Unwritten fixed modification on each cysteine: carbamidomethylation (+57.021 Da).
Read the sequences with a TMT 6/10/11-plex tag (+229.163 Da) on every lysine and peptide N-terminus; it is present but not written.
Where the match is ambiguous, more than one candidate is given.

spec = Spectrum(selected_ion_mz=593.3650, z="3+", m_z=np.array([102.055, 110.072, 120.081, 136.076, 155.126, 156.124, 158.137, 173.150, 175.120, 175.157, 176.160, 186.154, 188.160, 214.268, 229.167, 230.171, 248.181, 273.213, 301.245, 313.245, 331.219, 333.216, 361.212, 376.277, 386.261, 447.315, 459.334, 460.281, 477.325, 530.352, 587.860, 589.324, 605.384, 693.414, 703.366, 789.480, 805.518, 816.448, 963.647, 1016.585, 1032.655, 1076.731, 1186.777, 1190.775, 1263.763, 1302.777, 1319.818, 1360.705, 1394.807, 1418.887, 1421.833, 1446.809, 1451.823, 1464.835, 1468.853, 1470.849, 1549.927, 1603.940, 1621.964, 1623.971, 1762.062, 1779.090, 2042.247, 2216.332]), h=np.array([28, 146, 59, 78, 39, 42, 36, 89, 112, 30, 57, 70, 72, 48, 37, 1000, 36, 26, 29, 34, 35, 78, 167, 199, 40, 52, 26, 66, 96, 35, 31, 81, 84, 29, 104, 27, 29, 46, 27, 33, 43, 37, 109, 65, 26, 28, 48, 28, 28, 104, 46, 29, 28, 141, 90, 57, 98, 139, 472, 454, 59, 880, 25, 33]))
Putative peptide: MVENIKQTK, probability 90%
Mods: only the fixed ones
Bonds covered: 8 of 8
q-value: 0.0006
Explained peaks: 102.06 E immonium, 230.17 intact tag, 333.22 a1, 361.21 b1, 376.28 y1, 460.28 b2, 477.33 y2, 589.32 b3, 605.38 y3, 703.37 b4, 816.45 b5

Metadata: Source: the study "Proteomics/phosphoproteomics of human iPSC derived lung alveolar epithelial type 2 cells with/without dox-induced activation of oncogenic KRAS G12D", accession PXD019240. The sample was sourced from Homo sapiens. The sample: strain: iPSC line with NKX2-1 GFP and SFTPC tdTomato reporters; material: iPSC-derived alveolar epithelial type 2 cells; genotype: doxycycline-inducible KRAS G12D in AAVS1; extract: whole proteome; tmt mix: doxycycline vs vehicle. The proteins underwent trypsin digestion. The instrument in this experiment was Q Exactive HF-X. Multiply charged fragments may be listed at their singly charged m/z, since the data were charge-deconvoluted.